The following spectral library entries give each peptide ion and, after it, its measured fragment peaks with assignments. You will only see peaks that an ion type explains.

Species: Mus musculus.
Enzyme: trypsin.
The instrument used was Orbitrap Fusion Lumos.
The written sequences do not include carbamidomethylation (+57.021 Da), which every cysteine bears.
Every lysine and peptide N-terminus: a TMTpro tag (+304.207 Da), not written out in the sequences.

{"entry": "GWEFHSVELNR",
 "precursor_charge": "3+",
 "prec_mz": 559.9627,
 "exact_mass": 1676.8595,
 "msms": [[102.055,879,"Imm-E"],[110.072,9999,"Imm-H"],[112.088,602,"Imm-R-NH3"],[120.081,4392,"Imm-F"],[158.092,424,"y1-NH3"],[159.093,1019,"Imm-W"],[159.114,343,"SV-CO internal"],[175.120,2180,"y1"],[187.108,412,"SV internal"],[225.100,559,"HS internal"],[257.141,233,"y4-H2O(2+)"],[272.136,1182,"y2-NH3"],[285.136,532,"FH internal"],[289.163,355,"y2"],[305.215,530,"whole tag"],[316.151,408,"SVE internal"],[362.238,936,"b1"],[385.220,360,"y3-NH3"],[402.247,1344,"y3"],[418.724,575,"y7-H2O(2+)"],[427.728,439,"y7(2+)"],[453.212,353,"HSVE internal"],[481.249,247,"b5(2+)"],[515.761,394,"b6-H2O(2+)"],[520.322,1069,"a2"],[524.768,381,"b6(2+)"],[531.292,1048,"y4"],[548.314,2029,"b2"],[630.359,1660,"y5"],[649.366,1235,"a3"],[677.360,4589,"b3"],[699.384,355,"y6-H2O"],[700.366,332,"y6-NH3"],[717.391,5361,"y6"],[796.433,1140,"a4"],[824.430,2351,"b4"],[836.442,295,"y7-H2O"],[837.429,318,"y7-NH3"],[854.453,1700,"y7"],[1001.519,688,"y8"],[1130.565,576,"y9"]]}
Assignment confidence: 0.99

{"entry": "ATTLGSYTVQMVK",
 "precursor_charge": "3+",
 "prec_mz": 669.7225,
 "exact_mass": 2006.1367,
 "msms": [[101.071,890,"Imm-Q"],[104.054,547,"Imm-M"],[136.076,8902,"Imm-Y"],[173.129,1100,"TV-CO internal"],[201.124,668,"TV internal"],[228.136,797,"VQ internal"],[247.109,1437,"YT-H2O internal"],[260.109,662,"QM internal"],[265.120,636,"YT internal"],[305.216,1629,"whole tag"],[376.254,1487,"b1"],[451.322,9999,"y1"],[477.301,1150,"b2"],[550.393,5413,"y2"],[560.339,1763,"b3-H2O"],[578.350,5292,"b3"],[663.440,705,"a4"],[673.420,808,"b4-H2O"],[681.433,3770,"y3"],[691.434,4021,"b4"],[748.456,4443,"b5"],[792.462,1608,"y4-NH3"],[807.496,1034,"a6"],[809.492,1725,"y4"],[817.477,4129,"b6-H2O"],[835.489,5843,"b6"],[908.568,504,"y5"],[970.555,594,"a7"],[980.537,741,"b7-H2O"],[998.554,1163,"b7"],[1081.592,2777,"b8-H2O"]]}
Assignment confidence: 0.99

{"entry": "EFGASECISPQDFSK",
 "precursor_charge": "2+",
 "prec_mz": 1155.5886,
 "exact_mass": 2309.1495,
 "msms": [[305.214,9021,"whole tag"],[434.259,8198,"b1"],[451.321,8932,"y1"],[538.356,8168,"y2"],[581.324,7105,"b2"],[638.347,4596,"b3"],[685.425,8843,"y3"],[709.392,4970,"b4"],[925.458,4514,"b6"],[1025.560,9999,"y6"],[1085.506,5722,"b7"]]}
Assignment confidence: 0.99